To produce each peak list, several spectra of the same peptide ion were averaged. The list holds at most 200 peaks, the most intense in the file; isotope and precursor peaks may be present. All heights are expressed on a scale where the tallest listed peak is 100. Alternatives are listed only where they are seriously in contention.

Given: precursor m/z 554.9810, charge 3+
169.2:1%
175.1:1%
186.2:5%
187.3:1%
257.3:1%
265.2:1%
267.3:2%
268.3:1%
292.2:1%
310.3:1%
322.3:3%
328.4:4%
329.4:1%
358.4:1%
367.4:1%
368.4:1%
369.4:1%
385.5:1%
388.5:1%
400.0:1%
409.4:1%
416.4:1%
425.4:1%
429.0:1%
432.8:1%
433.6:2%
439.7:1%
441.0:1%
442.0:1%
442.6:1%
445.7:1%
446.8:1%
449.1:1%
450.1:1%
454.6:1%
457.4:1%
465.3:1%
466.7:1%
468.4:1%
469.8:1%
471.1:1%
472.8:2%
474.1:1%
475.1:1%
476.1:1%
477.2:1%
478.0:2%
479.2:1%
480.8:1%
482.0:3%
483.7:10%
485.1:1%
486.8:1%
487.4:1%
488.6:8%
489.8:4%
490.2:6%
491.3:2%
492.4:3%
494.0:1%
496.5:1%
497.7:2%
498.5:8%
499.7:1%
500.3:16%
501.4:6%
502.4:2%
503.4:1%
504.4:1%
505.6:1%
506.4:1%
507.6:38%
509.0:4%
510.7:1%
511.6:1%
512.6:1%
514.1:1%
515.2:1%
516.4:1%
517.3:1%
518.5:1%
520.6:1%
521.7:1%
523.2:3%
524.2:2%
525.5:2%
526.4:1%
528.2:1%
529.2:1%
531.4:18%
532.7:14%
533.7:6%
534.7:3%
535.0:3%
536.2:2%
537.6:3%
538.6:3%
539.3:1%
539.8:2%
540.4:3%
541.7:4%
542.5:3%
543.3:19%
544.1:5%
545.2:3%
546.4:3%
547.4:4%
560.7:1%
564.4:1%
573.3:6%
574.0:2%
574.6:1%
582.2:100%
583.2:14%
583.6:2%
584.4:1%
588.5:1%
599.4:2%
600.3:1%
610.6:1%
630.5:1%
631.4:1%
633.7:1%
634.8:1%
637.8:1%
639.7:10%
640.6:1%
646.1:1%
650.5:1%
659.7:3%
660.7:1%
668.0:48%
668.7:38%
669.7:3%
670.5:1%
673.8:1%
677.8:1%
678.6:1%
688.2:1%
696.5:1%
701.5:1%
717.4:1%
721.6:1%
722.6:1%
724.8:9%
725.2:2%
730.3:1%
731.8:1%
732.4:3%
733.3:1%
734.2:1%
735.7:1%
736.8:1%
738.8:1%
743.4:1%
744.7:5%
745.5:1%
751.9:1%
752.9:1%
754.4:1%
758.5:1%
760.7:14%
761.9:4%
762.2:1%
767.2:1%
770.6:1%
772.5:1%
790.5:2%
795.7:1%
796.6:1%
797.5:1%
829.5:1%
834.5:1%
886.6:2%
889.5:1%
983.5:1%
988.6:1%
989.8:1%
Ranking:
- AAGKGDVPTERPPVLR (near certain)
Order not shown by the fragments: V7-R11, P12-R16
Ions assigned:
488.6: y13 3+
500.3: b6
501.4: b6 iso1
507.6: y14 3+
531.4: y15 3+
532.7: y9 2+ or b11-H2O 2+
541.7: b11 2+
582.2: y10 2+
639.7: y11 2+
668.0: y12 2+
732.4: y13 2+
760.7: y14 2+

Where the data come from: The sample under study is from Rattus norvegicus. Fragmentation method: CID. Low-resolution MS/MS; allow 0.5 m/z on fragment masses.